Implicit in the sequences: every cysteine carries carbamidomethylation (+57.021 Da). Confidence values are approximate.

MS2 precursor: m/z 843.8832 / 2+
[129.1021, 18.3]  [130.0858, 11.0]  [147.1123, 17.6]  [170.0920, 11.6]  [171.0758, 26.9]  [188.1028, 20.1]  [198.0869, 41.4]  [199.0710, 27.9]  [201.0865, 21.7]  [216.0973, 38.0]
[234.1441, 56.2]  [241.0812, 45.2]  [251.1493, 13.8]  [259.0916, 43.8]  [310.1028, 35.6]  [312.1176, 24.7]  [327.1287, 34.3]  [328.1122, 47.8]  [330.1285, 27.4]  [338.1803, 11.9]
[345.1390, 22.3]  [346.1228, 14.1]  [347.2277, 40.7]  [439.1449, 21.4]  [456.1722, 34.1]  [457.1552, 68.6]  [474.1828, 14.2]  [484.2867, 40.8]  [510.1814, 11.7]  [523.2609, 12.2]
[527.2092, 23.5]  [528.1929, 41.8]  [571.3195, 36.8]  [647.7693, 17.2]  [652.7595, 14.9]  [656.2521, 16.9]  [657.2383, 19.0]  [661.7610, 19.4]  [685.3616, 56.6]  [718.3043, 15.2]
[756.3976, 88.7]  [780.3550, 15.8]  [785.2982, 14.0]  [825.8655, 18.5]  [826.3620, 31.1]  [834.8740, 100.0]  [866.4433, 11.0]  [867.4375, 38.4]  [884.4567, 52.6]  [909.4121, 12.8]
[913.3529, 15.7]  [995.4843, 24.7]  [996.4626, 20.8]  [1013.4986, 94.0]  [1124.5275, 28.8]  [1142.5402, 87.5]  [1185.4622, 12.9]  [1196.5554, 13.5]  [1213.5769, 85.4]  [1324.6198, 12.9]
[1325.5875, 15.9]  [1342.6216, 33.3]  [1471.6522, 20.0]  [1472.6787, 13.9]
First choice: QSEEAEEQANSHLSK
Conf.: 0.99
Other candidates: none in contention
Mods: none
Observed mass: 1685.752 Da
Order not fixed by the main ion series: Q1-S2
Interpreted peaks:
834.8740 parent-H2O++
1013.4986 y9
756.3976 y7
1142.5402 y10
1213.5769 y11
457.1552 b4-NH3
685.3616 y6
234.1441 y2
884.4567 y8
328.1122 b3-NH3
241.0812 internal-EE-H2O
259.0916 internal-EE
528.1929 b5-NH3
198.0869 b2-H2O
484.2867 y4
347.2277 y3
867.4375 y8-NH3
216.0973 b2
571.3195 y5
327.1287 b3-H2O
456.1722 b4-H2O
1342.6216 y12
1124.5275 y10-H2O
199.0710 b2-NH3
330.1285 internal-EEA
995.4843 y9-H2O
312.1176 internal-EEA-H2O
527.2092 b5-H2O
345.1390 b3
201.0865 internal-EA
996.4626 y9-NH3
188.1028 a2
1471.6522 y13
661.7610 b12-H2O++
657.2383 b6-NH3
129.1021 y1-H2O
147.1123 y1
656.2521 b6-H2O
1325.5875 y12-NH3
913.3529 b8-H2O
718.3043 b13-H2O++
474.1828 b4
346.1228 internal-SEE
785.2982 b7-H2O
251.1493 internal-HL
1196.5554 y11-NH3
1185.4622 b11-H2O
1324.6198 y12-H2O
338.1803 internal-SHL
130.0858 y1-NH3
866.4433 y8-H2O

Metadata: Species: Danio rerio. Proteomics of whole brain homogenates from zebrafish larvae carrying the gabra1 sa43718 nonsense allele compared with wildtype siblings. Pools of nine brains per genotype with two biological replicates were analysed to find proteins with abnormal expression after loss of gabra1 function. The sample: material: whole brain homogenate. The peptides result from digestion with trypsin. The mass spectrometer was Q Exactive.